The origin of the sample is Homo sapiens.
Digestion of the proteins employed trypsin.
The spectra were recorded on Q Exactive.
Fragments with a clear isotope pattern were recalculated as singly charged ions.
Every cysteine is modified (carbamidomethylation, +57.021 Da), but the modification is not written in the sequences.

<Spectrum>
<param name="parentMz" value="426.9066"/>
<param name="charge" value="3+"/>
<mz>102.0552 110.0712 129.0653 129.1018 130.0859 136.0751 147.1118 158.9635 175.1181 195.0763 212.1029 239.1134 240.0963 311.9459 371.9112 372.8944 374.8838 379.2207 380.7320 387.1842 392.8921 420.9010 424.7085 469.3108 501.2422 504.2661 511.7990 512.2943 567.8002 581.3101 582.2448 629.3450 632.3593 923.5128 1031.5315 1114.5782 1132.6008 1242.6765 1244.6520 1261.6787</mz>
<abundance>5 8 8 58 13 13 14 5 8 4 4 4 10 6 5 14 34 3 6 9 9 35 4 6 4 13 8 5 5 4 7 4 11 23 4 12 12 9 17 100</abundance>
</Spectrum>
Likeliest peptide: QQVYKKVEEK (99%)
Monoisotopic mass: 1277.6980 Da; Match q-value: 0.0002; Protein: Trifunctional enzyme subunit alpha, mitochondrial (HADHA, P40939); Residues: 280-289; Observed mass: 1277.698 Da; Order not fixed by the main ion series: V7-E9
Peak annotations: y1 at 147.1118 | y4 at 504.2661 | y5 at 632.3593 | y6++ at 380.7320 | y7 at 923.5128 | y8++ at 511.7990 | b9 at 1132.6008 | y1-H2O at 129.1018 | y1-NH3 at 130.0859 | y3-H2O at 387.1842 | b2-H2O at 239.1134 | b2-NH3 at 240.0963 | b4-H2O at 501.2422 | b5-H2O at 629.3450 | b6-H2O++ at 379.2207 | b9-H2O at 1114.5782 | p-H2O+++ at 420.9010 | immonium E at 102.0552 | immonium Y at 136.0751